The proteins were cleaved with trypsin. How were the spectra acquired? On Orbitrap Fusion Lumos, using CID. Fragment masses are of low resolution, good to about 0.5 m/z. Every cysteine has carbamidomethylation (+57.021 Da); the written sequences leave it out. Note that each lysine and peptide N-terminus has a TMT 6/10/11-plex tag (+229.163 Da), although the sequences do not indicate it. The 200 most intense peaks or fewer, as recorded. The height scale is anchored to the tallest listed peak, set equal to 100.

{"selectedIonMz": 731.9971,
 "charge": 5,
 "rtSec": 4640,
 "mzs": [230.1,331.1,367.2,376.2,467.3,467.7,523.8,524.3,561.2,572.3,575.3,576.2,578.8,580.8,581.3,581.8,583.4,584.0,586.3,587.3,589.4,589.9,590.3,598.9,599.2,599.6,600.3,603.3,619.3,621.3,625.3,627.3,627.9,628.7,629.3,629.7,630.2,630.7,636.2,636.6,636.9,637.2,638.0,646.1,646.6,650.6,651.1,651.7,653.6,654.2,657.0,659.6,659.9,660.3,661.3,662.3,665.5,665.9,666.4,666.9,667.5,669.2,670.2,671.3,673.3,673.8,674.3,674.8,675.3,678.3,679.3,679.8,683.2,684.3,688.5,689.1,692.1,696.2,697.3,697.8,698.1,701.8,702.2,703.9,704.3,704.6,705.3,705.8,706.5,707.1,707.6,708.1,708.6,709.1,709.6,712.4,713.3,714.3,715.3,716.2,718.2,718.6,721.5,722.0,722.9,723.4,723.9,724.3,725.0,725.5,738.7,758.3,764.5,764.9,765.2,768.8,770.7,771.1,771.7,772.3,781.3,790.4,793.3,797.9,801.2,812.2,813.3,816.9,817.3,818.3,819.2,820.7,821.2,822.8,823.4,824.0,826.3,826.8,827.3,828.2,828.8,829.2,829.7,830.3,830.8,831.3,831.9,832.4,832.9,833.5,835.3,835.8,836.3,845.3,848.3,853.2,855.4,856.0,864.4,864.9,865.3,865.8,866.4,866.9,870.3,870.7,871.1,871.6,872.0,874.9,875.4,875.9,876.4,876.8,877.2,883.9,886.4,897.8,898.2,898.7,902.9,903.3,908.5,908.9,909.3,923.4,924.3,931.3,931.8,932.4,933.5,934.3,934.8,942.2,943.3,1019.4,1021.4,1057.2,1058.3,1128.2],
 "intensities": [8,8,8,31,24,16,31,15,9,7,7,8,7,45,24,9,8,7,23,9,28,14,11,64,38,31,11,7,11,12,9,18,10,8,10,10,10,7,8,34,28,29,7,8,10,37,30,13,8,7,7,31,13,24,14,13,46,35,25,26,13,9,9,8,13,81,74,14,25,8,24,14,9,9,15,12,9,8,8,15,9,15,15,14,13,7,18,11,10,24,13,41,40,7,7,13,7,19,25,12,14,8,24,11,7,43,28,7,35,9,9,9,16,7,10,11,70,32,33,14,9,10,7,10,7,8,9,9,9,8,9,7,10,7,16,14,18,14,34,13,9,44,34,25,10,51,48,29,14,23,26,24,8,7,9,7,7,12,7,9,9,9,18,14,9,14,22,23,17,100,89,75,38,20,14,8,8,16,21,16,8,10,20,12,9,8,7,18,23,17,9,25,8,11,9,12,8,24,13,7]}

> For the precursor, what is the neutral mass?
Evaluating 5 × (m/z − 1.00728) gives 3654.949 Da.

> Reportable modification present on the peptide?
The answer is no.

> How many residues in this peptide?
The peptide has 22 residues.

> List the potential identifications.
SFFTDDDKQDHLSWEWNLSIKK (prob. 0.99)

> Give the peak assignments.
mz,ion
376.2,y1
712.4,b4
827.3,b5
708.1,b8²⁺
599.2,b11³⁺
665.9,b13³⁺
713.3,b4+i
828.2,b5+i